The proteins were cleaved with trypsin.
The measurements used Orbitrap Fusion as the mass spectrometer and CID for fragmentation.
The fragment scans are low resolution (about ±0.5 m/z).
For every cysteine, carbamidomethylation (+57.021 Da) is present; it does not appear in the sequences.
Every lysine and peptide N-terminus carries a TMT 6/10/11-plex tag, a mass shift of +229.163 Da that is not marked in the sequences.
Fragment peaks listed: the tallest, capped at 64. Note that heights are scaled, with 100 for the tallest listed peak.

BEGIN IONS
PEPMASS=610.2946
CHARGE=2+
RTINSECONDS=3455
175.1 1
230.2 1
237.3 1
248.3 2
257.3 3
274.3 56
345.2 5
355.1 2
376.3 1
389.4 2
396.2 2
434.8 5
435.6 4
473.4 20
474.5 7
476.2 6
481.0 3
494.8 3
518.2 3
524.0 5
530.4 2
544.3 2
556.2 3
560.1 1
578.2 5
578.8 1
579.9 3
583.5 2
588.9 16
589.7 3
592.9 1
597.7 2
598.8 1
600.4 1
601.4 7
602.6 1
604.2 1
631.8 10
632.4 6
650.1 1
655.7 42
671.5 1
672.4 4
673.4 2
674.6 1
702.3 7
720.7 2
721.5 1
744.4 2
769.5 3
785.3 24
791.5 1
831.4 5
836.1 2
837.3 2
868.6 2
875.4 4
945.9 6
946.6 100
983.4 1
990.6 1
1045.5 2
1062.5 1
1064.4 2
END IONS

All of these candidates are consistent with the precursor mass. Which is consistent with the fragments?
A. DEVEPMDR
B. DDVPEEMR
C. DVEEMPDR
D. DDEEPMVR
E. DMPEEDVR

DMPEEDVR, labeled E.

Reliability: almost certain, 99%
Explained peaks: y2+ at 274.3, y4+ at 518.2, y6+ at 744.4, y7+ at 875.4, b1+ at 345.2, b2+ at 476.2, b4+ at 702.3, b5+ at 831.4, b6+ at 946.6, b7+ at 1045.5, precursor-H2O++ at 601.4